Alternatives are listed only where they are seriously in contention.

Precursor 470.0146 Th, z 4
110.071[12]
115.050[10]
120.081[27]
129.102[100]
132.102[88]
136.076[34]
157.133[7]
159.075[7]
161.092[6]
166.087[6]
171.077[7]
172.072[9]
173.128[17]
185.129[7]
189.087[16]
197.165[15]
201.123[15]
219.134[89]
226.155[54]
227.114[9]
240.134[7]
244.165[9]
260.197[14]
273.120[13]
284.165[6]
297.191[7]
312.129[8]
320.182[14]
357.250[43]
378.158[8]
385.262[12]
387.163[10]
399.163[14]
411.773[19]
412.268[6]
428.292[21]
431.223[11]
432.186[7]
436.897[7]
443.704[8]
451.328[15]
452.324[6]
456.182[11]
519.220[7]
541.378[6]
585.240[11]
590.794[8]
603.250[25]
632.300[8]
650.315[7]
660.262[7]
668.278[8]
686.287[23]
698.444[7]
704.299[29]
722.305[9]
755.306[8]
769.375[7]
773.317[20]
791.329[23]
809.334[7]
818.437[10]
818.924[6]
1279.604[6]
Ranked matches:
- KIADM(ox)GHLKYYLAPKI (0.99)
Molecular formula: C88H141N21O22S | Calculated monoisotopic mass: 1876.0281 Da | Precursor mass error: +0.6 ppm | Intensity explained: 24% | Backbone bonds with an ion: 8 of 15 | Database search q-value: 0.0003 | Residues the ladder does not order: K1-I2, A3-G6, L8-Y11
Fragment annotation: 110.071 -> immonium H, 132.102 -> y1, 136.076 -> immonium Y, 260.197 -> y2, 297.191 -> int. APK, 357.250 -> y3, 428.292 -> y4, 541.378 -> y5, 632.300 -> b6, 769.375 -> b7, 818.437 -> y14++

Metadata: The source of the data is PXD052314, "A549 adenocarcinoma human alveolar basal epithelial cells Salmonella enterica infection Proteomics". Species in the dataset: Escherichia coli and Homo sapiens. A549 cells infected with Salmonella enterica; MAPP proteasome-peptide isolation, proteasome pull-down and whole-cell extract; trypsin digestion for shotgun; label-free LC-MS/MS on Orbitrap Exploris 480. Conditions of this sample: strain: A549; material: cells. The spectra come from peptides that were not subjected to protease digestion. Measured on Orbitrap Exploris 480 (HCD).